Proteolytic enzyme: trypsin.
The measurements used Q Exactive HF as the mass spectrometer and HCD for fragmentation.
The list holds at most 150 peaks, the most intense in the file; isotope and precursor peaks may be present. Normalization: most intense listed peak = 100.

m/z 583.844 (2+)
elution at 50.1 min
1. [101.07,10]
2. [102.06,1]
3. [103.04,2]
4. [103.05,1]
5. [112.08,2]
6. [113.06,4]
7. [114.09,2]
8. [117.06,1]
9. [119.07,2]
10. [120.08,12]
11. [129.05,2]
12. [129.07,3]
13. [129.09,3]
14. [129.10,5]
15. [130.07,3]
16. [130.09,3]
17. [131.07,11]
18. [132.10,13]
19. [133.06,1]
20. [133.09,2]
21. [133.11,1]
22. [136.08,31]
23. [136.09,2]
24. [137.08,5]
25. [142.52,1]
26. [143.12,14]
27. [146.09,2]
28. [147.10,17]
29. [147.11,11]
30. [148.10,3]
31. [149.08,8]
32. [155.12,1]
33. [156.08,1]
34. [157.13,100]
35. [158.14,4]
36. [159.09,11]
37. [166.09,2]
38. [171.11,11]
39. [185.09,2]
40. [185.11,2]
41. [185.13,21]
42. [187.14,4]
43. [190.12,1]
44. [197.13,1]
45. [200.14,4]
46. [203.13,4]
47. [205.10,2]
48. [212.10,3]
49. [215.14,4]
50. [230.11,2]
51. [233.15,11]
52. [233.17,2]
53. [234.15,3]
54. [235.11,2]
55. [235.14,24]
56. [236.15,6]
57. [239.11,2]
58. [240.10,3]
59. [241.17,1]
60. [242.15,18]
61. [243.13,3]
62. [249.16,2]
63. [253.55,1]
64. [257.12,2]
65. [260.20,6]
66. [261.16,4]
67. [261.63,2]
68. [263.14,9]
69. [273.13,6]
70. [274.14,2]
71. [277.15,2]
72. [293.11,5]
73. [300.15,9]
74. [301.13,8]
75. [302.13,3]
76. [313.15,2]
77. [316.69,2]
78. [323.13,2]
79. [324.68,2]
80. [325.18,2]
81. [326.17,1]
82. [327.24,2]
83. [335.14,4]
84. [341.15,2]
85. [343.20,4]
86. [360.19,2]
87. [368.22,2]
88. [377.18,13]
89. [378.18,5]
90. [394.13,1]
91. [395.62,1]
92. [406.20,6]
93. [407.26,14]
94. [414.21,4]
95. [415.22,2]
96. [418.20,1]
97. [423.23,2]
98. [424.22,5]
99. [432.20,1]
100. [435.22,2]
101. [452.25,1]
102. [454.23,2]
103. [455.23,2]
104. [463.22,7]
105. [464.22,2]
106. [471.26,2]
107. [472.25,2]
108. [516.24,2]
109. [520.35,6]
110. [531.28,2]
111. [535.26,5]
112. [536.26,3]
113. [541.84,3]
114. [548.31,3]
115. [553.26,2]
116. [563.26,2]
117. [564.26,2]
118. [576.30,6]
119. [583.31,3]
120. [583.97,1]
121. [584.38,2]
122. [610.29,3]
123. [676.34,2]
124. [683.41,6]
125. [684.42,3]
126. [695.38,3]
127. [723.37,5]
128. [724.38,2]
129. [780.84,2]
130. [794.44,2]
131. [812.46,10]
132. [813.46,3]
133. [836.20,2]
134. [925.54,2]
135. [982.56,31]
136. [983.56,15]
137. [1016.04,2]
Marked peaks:
- a2, 157.13
- y8, 982.56
- immonium Y, 136.08
- b2, 185.13
- b3, 242.15
- y8 13C, 983.56
- internal-IG-CO, 143.12
- y3, 407.26
- immonium F, 120.08
- y1, 147.11
- internal-IG, 171.11
- y6, 812.46
- internal-GLE, 300.15
- internal-GLEY, 463.22
- y5, 683.41
- internal-LEY, 406.20
- y2, 260.20
- y4, 520.35
- internal-EY, 293.11
- y1-H2O, 129.10
- internal-YIF, 424.22
- immonium Y 13C, 137.08
- a2 13C, 158.14
- internal-IF, 261.16
- internal-LE-CO, 215.14
- y1-NH3, 130.09
- y6 13C, 813.46
- internal-LE, 243.13
- y6-H2O, 794.44
- internal-YI-CO, 249.16
- internal-YI, 277.15
- y7, 925.54
- internal-EYIF, 553.26
- internal-GLEY 13C, 464.22
- immonium E, 102.06
Candidates:
1) AIGLEYIFIK | secure, 99%
PTMs: none | Formula: C58H91N11O14 | Bond coverage: 8 of 9 | Measured neutral mass: 1165.673 Da